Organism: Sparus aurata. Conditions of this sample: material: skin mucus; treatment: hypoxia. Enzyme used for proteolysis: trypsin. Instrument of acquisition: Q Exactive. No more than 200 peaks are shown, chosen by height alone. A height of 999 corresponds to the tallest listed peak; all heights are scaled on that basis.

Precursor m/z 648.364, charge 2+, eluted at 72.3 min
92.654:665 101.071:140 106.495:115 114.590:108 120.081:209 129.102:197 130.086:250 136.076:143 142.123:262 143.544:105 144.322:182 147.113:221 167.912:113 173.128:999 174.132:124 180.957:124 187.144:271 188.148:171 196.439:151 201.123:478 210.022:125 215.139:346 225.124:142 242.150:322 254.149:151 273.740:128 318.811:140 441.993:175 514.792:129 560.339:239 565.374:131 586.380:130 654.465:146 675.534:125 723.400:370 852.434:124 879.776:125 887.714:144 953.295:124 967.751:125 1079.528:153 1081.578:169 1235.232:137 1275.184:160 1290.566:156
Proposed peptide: LTGTSLYTALQK (very likely, 90%)
PTMs: none; Theoretical neutral mass: 1294.7133 Da; Intensity explained: 27%; Bonds covered: 4 of 11; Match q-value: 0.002; Taxon: Sparus aurata; Residues whose order the peaks leave open: L1-T2, G3-L6, T8-Q11
What each peak is: immonium Q 101.07; y1-H2O 129.10; y1-NH3 130.09; immonium Y 136.08; y1 147.11; a2 187.14; b2 215.14; b3-H2O 254.15; y5 560.34; y6 723.40; y10 1081.58